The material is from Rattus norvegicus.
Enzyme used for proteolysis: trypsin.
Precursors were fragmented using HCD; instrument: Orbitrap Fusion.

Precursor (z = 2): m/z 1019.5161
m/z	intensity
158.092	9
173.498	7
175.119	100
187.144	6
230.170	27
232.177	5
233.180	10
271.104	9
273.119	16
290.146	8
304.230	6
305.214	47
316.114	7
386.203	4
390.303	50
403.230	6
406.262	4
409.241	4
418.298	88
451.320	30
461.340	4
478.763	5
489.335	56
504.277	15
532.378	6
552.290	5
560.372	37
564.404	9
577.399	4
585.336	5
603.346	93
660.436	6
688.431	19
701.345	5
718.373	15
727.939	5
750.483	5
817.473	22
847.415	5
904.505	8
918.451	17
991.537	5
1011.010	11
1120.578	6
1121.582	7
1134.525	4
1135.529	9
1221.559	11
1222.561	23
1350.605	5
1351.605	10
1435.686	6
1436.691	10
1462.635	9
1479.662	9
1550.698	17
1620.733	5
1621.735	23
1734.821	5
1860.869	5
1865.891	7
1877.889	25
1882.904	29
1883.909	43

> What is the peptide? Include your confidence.
[TMTpro]-LAAQESSEAEDVTIDR
Assignment confidence: 0.99
Lower-ranked matches: none found

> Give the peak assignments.
158.092 -> y1-NH3; 175.119 -> y1; 273.119 -> y2-NH3; 290.146 -> y2; 305.214 -> cleaved tag; 316.114 -> internal AED; 386.203 -> y3-NH3; 390.303 -> a1; 403.230 -> y3; 418.298 -> b1; 461.340 -> a2; 489.335 -> b2; 504.277 -> y4; 532.378 -> a3; 560.372 -> b3; 585.336 -> y5-H2O; 603.346 -> y5; 660.436 -> a4; 688.431 -> b4; 701.345 -> y6-NH3; 718.373 -> y6; 817.473 -> b5; 847.415 -> y7; 904.505 -> b6; 918.451 -> y8; 991.537 -> b7; 1011.010 -> precursor-NH3++; 1120.578 -> b8; 1121.582 -> b8 iso1; 1134.525 -> y10; 1221.559 -> y11; 1350.605 -> y12; 1435.686 -> b11; 1620.733 -> y15

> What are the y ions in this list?
y1, y2, y3, y4, y5, y6, y7, y8, y10, y11, y12 and y15.

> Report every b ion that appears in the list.
b1, b2, b3, b4, b5, b6, b7, b8 and b11.

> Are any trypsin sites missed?
Zero missed sites.

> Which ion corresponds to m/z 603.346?
m/z 603.346 corresponds to y5, i.e. the last 5 residues (VTIDR), charge 1+.